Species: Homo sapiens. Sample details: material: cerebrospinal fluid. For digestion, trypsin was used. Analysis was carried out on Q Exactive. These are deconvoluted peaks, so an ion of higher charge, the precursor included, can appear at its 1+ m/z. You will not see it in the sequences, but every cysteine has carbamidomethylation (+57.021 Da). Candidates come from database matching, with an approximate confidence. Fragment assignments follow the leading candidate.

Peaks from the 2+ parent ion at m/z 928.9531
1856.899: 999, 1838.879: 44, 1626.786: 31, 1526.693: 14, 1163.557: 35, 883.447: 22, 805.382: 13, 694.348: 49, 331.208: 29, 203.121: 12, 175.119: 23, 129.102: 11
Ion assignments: 175.119 (y1 +R), 331.208 (y3 +VG), 694.348 (y6 +YAE), 1626.786 (y14), 1163.557 (b10), 1526.693 (b13 +YAE), 805.382 (y14-17^2), 203.121 (a2), 1856.899 (prec)
Putative peptide: VMPICLPSKDYAEVGR, carrying a sodium ion in place of a proton (+21.982 Da) at an undetermined site
Posterior probability: 40%
Could also be: something unlisted - 60%